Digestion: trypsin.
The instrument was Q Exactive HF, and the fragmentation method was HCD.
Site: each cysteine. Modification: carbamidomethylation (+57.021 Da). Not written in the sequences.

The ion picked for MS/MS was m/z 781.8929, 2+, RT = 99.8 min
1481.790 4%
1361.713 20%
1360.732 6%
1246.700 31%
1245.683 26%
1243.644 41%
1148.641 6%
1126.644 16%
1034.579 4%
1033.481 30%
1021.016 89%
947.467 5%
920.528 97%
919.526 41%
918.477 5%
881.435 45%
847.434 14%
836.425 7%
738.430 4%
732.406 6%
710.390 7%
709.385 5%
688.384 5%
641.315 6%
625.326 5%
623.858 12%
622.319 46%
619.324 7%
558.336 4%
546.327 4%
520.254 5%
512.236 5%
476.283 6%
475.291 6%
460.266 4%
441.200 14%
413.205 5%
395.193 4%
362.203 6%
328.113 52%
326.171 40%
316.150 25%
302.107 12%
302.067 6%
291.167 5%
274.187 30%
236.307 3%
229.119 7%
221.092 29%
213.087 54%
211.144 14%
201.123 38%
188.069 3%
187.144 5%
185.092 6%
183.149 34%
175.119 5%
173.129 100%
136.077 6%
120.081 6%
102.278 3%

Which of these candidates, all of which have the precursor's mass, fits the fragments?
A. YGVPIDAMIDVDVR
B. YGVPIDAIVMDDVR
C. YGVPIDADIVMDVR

YGVPIDADIVMDVR, labeled C. b and y ions matched to peaks: 8 for A, 8 for B and 10 for C.

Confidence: high
Labelled peaks:
mz,ion
136.077,immonium Y
175.119,y1
221.092,b2
274.187,y2
520.254,y4
619.324,y5
622.319,y11++
732.406,y6
847.434,y7
918.477,y8
1243.644,y11